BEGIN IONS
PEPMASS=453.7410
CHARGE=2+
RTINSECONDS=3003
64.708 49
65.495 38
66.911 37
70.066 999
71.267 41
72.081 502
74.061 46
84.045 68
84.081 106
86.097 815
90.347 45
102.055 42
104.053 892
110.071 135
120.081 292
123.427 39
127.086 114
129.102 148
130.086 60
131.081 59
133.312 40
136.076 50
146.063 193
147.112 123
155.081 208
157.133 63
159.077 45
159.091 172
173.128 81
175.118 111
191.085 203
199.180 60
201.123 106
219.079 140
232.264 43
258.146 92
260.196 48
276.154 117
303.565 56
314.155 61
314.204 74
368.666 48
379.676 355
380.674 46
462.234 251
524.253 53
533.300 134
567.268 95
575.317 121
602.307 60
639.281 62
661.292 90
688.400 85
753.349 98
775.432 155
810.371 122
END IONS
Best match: MSIIWEK
Posterior probability: 0.99
Error: -0.7 ppm
Bonds covered: 6 of 6
Source protein: Dihydropyrimidinase (DPYS, E1BFN6)
Residues whose order the peaks leave open: none
Peak identities:
147.112 y1+
276.154 y2+
462.234 y3+
575.317 y4+
688.400 y5+
775.432 y6+
219.079 b2+
129.102 y1-H2O+
130.086 y1-NH3+
258.146 y2-H2O+
314.155 b3-H2O+
191.085 a2+
314.204 internal SII
84.045 E-H2O immonium
84.081 K-NH3 immonium
86.097 L/I immonium
102.055 E immonium
104.053 M immonium
159.091 W immonium

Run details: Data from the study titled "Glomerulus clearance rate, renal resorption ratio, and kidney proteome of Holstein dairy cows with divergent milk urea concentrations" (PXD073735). Material from Bos taurus was analysed. Recorded for this sample: strain: German Holstein; material: kidney cortex and medulla; medium: total mixed ration, 15% crude protein. The digestion used trypsin. Source instrument: Q Exactive HF.